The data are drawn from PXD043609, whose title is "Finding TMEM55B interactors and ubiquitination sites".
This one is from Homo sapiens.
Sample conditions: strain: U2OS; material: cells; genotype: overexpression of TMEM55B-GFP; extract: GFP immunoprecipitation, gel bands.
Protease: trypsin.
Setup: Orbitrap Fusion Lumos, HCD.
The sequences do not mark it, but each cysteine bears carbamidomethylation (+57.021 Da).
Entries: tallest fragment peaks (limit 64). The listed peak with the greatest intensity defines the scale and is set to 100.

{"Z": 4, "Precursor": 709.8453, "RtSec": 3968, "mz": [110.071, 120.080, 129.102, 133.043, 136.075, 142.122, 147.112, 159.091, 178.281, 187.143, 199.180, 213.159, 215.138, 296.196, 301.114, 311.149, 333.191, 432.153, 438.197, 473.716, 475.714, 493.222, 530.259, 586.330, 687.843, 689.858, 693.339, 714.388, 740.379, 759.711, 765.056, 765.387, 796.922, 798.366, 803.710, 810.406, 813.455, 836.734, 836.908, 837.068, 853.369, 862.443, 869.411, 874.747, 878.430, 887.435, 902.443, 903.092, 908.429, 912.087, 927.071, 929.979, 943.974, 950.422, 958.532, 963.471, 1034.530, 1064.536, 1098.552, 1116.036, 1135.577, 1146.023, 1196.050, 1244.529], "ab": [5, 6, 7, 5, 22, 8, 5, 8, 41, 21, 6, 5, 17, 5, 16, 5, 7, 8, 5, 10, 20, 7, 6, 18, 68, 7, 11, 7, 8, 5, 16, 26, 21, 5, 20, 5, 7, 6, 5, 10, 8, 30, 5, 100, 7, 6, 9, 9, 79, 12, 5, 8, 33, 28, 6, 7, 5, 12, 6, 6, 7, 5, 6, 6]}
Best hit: ITNVPRDDISLRPDMYPCSLCWK
Probability: 0.99
Chemical formula: C123H194N34O37S3 | Calculated mass: 2835.3506 Da | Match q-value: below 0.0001 | Species: Homo sapiens | Order not shown by the fragments: P5-D14
Fragment ions: y1-H2O = 129.102, Imm-C(cam) = 133.043, Imm-Y = 136.075, y1 = 147.112, Imm-W = 159.091, a2 = 187.143, b2 = 215.138, y2 = 333.191, y7++ = 475.714, y3 = 493.222, y5 = 693.339, b14++ = 796.922, y19+++ = 803.710, y20+++ = 836.734, y20+++ M+1 = 837.068, y6 = 853.369, b15++ = 862.443, y21+++ = 874.747, y22+++ = 908.429, b16++ = 943.974, y7 = 950.422, b19++ = 1116.036, y19-H2O++ = 1196.050, y9 = 1244.529